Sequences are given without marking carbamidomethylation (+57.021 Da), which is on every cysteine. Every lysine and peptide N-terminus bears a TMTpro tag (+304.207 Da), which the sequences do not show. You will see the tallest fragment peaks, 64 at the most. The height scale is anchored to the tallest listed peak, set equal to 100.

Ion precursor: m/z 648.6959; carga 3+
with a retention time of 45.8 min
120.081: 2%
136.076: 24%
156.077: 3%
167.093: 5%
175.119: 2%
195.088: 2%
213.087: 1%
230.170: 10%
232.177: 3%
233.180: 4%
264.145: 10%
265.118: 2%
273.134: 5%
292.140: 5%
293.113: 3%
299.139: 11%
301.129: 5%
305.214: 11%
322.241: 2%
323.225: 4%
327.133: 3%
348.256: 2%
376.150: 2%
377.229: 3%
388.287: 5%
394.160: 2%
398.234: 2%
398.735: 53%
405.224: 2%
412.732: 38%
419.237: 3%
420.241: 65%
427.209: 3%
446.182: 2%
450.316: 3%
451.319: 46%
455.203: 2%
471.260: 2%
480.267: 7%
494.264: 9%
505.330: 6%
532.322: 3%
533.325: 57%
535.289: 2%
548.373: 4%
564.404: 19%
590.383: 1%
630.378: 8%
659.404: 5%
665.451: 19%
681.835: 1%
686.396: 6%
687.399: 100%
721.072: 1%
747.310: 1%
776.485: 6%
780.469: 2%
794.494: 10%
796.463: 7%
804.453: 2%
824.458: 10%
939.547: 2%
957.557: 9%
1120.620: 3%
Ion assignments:
687.399 → b4
420.241 → b1
533.325 → b2
451.319 → y1
412.732 → b5(2+)
136.076 → immonium Y
564.404 → y2
665.451 → y3
299.139 → int(YY-CO)
305.214 → intact tag
794.494 → y4
824.458 → b5
494.264 → b6(2+)
957.557 → y5
630.378 → b3
796.463 → a5
505.330 → a2
776.485 → y4-H2O
301.129 → int(HY)
167.093 → int(GH-CO)
659.404 → a4
273.134 → int(HY-CO)
292.140 → int(PGH)
327.133 → int(YY)
1120.620 → y6
293.113 → int(YE)
455.203 → int(PGHY)
376.150 → int(YET-H2O)
265.118 → int(YE-CO)
394.160 → int(YET)
195.088 → int(GH)
939.547 → y5-H2O
405.224 → int(LPGH)
681.835 → b9-H2O(2+)
747.310 → int(PGHYYE)
Proposed sequence: DLPGHYYETLK
Confidence in the match: 99%
Calculated monoisotopic mass: 1943.0650 Da
Cleavages seen: 10 of 10
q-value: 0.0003
Neutral mass: 1943.066 Da

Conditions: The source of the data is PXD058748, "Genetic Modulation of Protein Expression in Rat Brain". The biological material was derived from Rattus norvegicus. Proteins were cut into peptides with trypsin. Spectra from Orbitrap Fusion, fragmentation method HCD.